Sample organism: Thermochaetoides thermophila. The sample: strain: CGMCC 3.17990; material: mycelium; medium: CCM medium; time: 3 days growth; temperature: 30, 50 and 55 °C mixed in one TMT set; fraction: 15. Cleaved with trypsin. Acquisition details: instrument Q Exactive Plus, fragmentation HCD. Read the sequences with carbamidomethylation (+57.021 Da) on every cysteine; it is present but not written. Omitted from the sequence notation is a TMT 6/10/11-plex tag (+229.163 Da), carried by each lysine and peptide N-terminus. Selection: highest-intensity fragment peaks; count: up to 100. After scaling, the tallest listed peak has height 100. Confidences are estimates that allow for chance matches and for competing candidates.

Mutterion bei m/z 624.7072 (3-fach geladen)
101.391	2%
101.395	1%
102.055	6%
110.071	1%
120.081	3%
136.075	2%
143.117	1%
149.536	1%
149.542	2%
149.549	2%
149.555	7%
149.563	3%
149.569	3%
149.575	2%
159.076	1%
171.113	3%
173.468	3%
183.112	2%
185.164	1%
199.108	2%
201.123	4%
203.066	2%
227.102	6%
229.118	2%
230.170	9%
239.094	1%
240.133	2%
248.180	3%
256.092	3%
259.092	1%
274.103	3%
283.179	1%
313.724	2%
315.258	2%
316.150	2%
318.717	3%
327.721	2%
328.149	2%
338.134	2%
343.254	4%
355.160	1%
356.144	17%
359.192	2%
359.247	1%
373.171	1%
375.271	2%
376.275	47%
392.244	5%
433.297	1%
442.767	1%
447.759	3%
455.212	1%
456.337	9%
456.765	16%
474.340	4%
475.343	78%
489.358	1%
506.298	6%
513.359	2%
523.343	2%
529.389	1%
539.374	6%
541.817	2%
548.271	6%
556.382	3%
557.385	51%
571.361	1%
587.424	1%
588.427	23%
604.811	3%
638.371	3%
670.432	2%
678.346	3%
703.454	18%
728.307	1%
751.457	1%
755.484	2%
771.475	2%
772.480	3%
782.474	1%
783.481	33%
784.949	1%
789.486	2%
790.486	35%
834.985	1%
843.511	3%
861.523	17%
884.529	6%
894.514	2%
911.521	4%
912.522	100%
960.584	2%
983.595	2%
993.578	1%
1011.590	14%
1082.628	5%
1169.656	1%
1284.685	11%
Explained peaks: 376.275 = y1 +K, 475.343 = y2 +V, 588.427 = y3 +I, 703.454 = y4 +D, 790.486 = y5 +S, 861.523 = y6 +A, 960.584 = y7 +V, 343.254 = b1 +L, 456.337 = b2 +L, 557.385 = b3 +T, 783.481 = b5 +PE, 912.522 = b6 +E, 1011.590 = b7 +V, 1082.628 = b8 +A, 1169.656 = b9 +S, 1284.685 = b10 +D, 359.247 = y1-NH3, 772.480 = y5-H2O, 843.511 = y6-H2O, 539.374 = b3-H2O, 894.514 = b6-H2O, 993.578 = b7-H2O, 315.258 = a1, 529.389 = a3, 755.484 = a5, 884.529 = a6, 983.595 = a7, 143.117 = internal VA-CO, 159.076 = internal AS, 171.113 = internal VA, 199.108 = internal TP, 201.123 = internal EV-CO, 203.066 = internal SD, 227.102 = internal PE, 229.118 = internal EV, 256.092 = internal ASD-H2O, 259.092 = internal EE, 274.103 = internal ASD, 316.150 = internal SDI, 328.149 = internal TPE, 338.134 = internal PEE-H2O, 356.144 = internal PEE, 373.171 = internal VASD, 455.212 = internal PEEV, 102.055 = immonium E, 230.170 = cleaved tag
Best match: LLTPEEVASDIVK
Probability correct: 0.99
Calculated monoisotopic mass: 1871.1021 Da
Precursor error: -1.3 ppm
Bonds covered: 11 of 12
Source protein: Short-chain dehydrogenase/reductase 3 (CTHT_0039790, G0S4D5)
Protein positions: 302-314
Organism: Chaetomium thermophilum
Neutral mass: 1871.100 Da
Order not fixed by the main ion series: P4-E5